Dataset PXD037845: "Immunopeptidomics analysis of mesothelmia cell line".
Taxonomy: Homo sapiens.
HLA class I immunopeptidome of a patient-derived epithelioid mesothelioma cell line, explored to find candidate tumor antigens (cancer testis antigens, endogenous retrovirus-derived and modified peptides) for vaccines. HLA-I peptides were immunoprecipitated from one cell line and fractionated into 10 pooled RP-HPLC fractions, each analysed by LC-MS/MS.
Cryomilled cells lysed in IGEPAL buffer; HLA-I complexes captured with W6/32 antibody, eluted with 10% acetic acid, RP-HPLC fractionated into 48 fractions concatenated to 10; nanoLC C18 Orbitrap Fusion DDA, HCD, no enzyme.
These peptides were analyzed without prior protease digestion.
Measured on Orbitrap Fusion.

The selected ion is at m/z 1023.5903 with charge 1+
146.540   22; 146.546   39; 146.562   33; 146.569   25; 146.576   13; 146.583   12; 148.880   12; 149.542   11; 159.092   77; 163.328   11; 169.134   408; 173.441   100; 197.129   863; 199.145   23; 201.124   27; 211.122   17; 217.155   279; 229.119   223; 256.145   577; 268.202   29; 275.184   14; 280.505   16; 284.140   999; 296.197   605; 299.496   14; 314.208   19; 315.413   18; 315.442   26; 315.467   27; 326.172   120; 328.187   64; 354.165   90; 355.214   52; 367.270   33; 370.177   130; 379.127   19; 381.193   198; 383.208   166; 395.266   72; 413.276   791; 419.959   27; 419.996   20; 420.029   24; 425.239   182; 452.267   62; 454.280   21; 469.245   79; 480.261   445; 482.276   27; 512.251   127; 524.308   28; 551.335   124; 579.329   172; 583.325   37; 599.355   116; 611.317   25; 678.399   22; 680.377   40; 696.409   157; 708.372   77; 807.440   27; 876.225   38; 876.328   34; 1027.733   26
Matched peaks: 217.155 is y2, 413.276 is y4, 599.355 is y5, 696.409 is y6, 229.119 is b2, 328.187 is b3, 425.239 is b4, 611.317 is b5, 708.372 is b6, 807.440 is b7, 199.145 is y2-H2O, 395.266 is y4-H2O, 201.124 is a2, 583.325 is a5, 680.377 is a6, 296.197 is internal-PVV, 326.172 is internal-EVP, 381.193 is internal-PWP, 383.208 is internal-VPW, 480.261 is internal-VPWP, 482.276 is internal-WPVV, 512.251 is internal-EVPW, 579.329 is internal-PWPVV, 159.092 is imm. W
Candidate: VEVPWPVVV, 99%
Modified residues: none
Formula: C51H78N10O12
From protein: Aldehyde dehydrogenase family 16 member A1 (ALDH16A1, Q8IZ83)
Protein positions: 397-405
Neutral mass: 1022.583 Da